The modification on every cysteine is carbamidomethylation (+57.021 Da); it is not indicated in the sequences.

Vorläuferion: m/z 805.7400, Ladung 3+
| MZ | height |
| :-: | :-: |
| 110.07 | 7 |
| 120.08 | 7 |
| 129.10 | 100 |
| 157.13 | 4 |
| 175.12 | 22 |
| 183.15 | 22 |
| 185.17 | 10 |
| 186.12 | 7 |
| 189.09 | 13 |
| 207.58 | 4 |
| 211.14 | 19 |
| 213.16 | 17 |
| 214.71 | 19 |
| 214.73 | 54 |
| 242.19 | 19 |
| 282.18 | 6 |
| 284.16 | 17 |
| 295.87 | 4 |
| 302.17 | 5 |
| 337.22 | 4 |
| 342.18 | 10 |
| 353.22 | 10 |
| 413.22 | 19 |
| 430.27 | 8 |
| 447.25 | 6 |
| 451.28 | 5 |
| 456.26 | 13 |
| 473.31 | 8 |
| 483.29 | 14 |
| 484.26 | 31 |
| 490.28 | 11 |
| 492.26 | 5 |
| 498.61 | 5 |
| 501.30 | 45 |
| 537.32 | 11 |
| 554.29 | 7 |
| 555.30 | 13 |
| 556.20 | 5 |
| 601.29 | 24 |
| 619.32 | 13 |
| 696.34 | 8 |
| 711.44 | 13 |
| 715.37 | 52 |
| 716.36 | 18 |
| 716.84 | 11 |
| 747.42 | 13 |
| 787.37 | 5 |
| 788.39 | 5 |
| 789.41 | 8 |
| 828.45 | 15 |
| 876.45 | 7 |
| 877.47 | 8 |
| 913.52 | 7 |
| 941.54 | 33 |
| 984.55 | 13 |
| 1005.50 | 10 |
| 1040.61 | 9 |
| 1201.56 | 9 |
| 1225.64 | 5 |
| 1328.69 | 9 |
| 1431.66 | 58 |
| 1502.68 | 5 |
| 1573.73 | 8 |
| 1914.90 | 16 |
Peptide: none found

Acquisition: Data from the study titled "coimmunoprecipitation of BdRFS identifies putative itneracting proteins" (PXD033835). Organism of origin: Brachypodium distachyon. The study looks for proteins that interact with the Brachypodium distachyon Regulator of Stress and Flowering protein (BdRFS) in healthy leaf tissue. An N-terminally His-SUMO-tagged BdRFS, truncated by its first 45 residues to make it soluble, was used as bait for co-immunoprecipitation, and the eluted proteins were identified by LC-MS/MS. Peptides were produced with trypsin as the protease. These spectra were measured on Q Exactive HF. Note that fragments of known charge are reported as if singly charged.